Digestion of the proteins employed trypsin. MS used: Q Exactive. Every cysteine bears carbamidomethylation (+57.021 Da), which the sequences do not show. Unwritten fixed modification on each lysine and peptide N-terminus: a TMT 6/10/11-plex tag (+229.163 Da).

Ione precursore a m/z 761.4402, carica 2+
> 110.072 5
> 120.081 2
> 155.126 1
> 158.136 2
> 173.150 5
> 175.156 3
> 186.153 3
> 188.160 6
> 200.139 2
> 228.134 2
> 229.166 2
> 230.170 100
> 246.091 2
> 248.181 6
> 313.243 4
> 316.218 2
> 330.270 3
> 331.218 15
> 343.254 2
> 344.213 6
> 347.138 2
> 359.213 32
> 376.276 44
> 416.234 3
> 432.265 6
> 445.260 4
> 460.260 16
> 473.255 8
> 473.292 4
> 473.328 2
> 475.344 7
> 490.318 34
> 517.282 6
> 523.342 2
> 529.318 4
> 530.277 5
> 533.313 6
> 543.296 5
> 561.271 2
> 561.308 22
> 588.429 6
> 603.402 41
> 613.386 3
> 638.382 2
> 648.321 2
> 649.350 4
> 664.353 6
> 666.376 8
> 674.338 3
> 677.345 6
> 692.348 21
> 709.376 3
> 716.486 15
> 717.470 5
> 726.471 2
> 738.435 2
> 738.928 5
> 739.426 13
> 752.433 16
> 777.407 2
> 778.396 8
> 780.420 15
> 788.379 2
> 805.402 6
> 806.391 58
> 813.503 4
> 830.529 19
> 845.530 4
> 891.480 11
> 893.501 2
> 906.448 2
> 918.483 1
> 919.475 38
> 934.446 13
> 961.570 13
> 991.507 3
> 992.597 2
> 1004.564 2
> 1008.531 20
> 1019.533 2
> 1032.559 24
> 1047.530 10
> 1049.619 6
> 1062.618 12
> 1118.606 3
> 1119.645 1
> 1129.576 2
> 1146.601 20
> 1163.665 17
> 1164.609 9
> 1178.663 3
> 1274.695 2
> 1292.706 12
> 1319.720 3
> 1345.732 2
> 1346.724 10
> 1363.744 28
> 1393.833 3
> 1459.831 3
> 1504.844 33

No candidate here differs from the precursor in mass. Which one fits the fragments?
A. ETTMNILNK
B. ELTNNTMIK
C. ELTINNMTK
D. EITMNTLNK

Answer: A
The b and y ions that match come to 16 for A, 4 for B, 4 for C and 8 for D.

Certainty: 99%
Peak labels:
m/z 376.276: y1 +K
m/z 490.318: y2 +N
m/z 603.402: y3 +L
m/z 716.486: y4 +I
m/z 830.529: y5 +N
m/z 961.570: y6 +M
m/z 1062.618: y7 +T
m/z 1163.665: y8 +T
m/z 359.213: b1 +E
m/z 460.260: b2 +T
m/z 561.308: b3 +T
m/z 692.348: b4 +M
m/z 806.391: b5 +N
m/z 919.475: b6 +I
m/z 1032.559: b7 +L
m/z 1146.601: b8 +N
m/z 473.292: y2-NH3
m/z 813.503: y5-NH3
m/z 543.296: b3-H2O
m/z 674.338: b4-H2O
m/z 788.379: b5-H2O
m/z 1129.576: b8-NH3
m/z 331.218: a1
m/z 432.265: a2
m/z 533.313: a3
m/z 664.353: a4
m/z 778.396: a5
m/z 891.480: a6
m/z 1004.564: a7
m/z 1118.606: a8
m/z 752.433: precursor-H2O^2
m/z 200.139: internal NI-CO
m/z 228.134: internal NI
m/z 246.091: internal MN
m/z 347.138: internal TMN
m/z 230.170: intact tag